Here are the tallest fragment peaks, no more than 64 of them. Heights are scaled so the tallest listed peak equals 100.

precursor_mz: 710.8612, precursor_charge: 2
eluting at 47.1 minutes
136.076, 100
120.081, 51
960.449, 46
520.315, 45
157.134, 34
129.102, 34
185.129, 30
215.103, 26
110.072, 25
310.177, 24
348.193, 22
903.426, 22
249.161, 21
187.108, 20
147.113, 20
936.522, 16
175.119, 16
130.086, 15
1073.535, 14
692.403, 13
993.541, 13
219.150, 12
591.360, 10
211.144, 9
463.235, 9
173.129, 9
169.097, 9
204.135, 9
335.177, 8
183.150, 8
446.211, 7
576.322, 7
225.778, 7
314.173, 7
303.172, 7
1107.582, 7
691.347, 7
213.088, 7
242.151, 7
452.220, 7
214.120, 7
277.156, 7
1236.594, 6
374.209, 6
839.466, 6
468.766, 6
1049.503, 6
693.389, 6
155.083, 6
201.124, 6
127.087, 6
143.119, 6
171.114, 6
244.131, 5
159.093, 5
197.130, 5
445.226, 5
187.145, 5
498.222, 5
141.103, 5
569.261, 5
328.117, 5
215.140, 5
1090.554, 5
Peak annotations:
  147.113 y1
  204.135 y2
  335.177 y3
  463.235 y4
  576.322 y5
  691.347 y6
  903.426 y8
  452.220 y8^2
  960.449 y9
  1073.535 y10
  1236.594 y11
  185.129 b2
  348.193 b3
  129.102 y1-H2O
  130.086 y1-NH3
  187.108 y2-NH3
  445.226 y4-H2O
  446.211 y4-NH3
  157.134 a2
  127.087 int. GP-CO
  143.119 int. LG-CO
  155.083 int. GP
  171.114 int. LG
  213.088 int. PD
  242.151 int. IQ
  249.161 int. IY-CO
  277.156 int. IY
  328.117 int. PDD
  569.261 int. PDDIQ
  136.076 imm. Y
Putative peptide: AIYLGPDDIQMGK - 0.99
Calculated mass: 1419.7068 Da; Cleavages seen: 10 of 12; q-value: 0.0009; Cleavage: one end was not made by the enzyme

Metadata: Protein cleavage by trypsin. Which fragmentation method? HCD.